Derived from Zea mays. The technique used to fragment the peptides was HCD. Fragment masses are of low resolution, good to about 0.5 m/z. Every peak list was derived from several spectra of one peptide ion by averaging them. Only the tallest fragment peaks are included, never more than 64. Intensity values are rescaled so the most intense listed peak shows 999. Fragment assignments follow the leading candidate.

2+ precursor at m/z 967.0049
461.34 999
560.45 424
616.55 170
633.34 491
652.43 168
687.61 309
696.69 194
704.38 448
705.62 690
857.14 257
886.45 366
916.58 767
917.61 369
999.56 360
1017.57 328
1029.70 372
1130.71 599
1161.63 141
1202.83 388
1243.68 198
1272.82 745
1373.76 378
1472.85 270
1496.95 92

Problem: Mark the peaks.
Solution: [(461.34, "y4"), (560.45, "y5"), (916.58, "y9"), (1029.70, "y10"), (1130.71, "y11"), (1272.82, "y13"), (705.62, "y14²⁺"), (1496.95, "y15"), (857.14, "y17²⁺"), (1017.57, "b10"), (1161.63, "b12"), (1373.76, "b14"), (687.61, "b14²⁺"), (1472.85, "b15"), (696.69, "y14-H2O²⁺"), (886.45, "b9-H2O"), (999.56, "b10-H2O"), (1243.68, "b13-NH3"), (633.34, "a6"), (704.38, "a7"), (917.61, "y9 iso1")]

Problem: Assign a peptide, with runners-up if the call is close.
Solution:
  GYSESHAATIGSVLVTNVK: confident, 99%

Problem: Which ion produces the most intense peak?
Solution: The peak at m/z 461.34 is y4: the last 4 residues (TNVK), charge 1+.

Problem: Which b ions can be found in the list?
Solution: b10, b12, b14 and b15.

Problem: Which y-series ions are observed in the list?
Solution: y4, y5, y9, y10, y11, y13, y14, y15 and y17.

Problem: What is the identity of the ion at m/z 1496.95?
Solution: At m/z 1496.95 the ion is y15, which denotes the last 15 residues (SHAATIGSVLVTNVK), charge 1+.